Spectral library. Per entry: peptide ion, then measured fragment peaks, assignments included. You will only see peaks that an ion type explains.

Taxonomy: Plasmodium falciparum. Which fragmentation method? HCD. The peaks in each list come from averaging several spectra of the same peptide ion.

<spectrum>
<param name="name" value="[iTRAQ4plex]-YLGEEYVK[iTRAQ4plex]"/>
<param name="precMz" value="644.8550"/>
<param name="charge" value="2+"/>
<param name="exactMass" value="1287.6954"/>
<masses>136.0757 145.1079 291.2149 390.2836 478.2779 553.3478 607.3216 664.3785 682.3899 736.3630 811.4315 868.4543 899.4217 981.5396</masses>
<heights>117 246 999 318 54 290 198 51 176 170 74 318 82 179</heights>
<label>"imm. Y" "cleaved tag" "y1" "y2" "b3" "y3" "b4" "y4-H2O" "y4" "b5" "y5" "y6" "b6" "y7"</label>
</spectrum>
Match probability: 99%

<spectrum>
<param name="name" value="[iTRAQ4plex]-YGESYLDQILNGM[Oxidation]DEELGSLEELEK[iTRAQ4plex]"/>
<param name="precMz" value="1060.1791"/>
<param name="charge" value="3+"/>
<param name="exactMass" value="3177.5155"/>
<masses>136.0755 145.1078 173.1281 199.0709 200.1401 201.1230 215.1386 216.0984 217.0814 228.1338 229.1178 241.0812 243.1333 244.0923 245.0763 259.0924 263.0702 291.2142 308.1738 320.0911 357.1767 372.1757 374.1196 420.2572 494.2366 533.3419 563.2591 581.2684 662.3855 716.3383 726.3230 744.3322 791.4290 857.4174 904.5148 972.4433 991.5505 1048.5657 1100.5033 1161.6519 1213.5876</masses>
<heights>314 239 70 66 65 123 95 69 74 113 112 70 123 182 119 118 69 999 98 139 90 65 69 350 269 284 149 246 196 158 210 328 193 237 101 397 94 272 376 94 126</heights>
<label>"imm. Y" "cleaved tag" "int. SL-CO" "int. ES-H2O" "int. LN-CO" "int. SL" "int. EL-CO" "int. DQ-CO" "int. ES" "int. LN" "int. LD" "int. EE-H2O" "int. EL" "int. DQ" "int. DE" "int. EE" "int. M[Oxidation]D" "y1" "b1" "int. GM[Oxidation]D" "int. LDQ" "int. EEL" "int. DEE" "y2" "b3" "y3" "b4-H2O" "b4" "y4" "a5" "b5-H2O" "b5" "y5" "b6" "y6" "b7" "y7" "y8" "b8" "y9" "b9"</label>
</spectrum>
Match probability: 99%

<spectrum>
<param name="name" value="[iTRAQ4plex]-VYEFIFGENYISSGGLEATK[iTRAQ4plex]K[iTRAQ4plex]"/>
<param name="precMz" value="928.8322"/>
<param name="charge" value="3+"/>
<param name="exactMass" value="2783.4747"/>
<masses>136.0757 145.1087 183.1125 187.0713 201.1232 205.0971 215.1390 216.1824 226.0822 228.1342 243.1336 244.0927 244.1776 277.1180 291.2150 293.1130 301.1141 334.1396 368.2518 407.2409 432.7735 440.1816 448.1830 508.2886 517.8260 536.2840 546.3373 563.4123 589.8531 633.3693 655.3583 664.4600 683.3524 689.9113 735.4974 768.4409 796.4368 846.5297 864.5405 943.5056 977.6238 1000.5279 1034.6473 1091.6676 1129.5688 1178.6989 1243.6111 1265.7310</masses>
<heights>671 340 52 119 89 80 85 108 81 84 66 101 176 48 567 92 124 88 93 92 53 82 94 101 88 763 104 268 126 238 212 266 999 95 285 79 690 68 180 197 57 96 93 155 103 148 113 325</heights>
<label>"imm. Y" "cleaved tag" "int. IS-H2O" "int. GE" "int. IS" "int. FG" "int. LE-CO" "a1" "int. EN-H2O" "int. GGL" "int. LE" "int. EN" "b1" "int. EF" "y1" "int. YE" "int. GEN" "int. FGE" "y4++" "b2" "y5++" "int. YEF" "int. FGEN" "a3" "y7++" "b3" "y8++" "y2" "y9++" "y10++" "a4" "y3" "b4" "y11++" "y4" "a5" "b5" "y5-H2O" "y5" "b6" "y6" "b7" "y7" "y8" "b8" "y9" "b9" "y10"</label>
</spectrum>
Match probability: 99%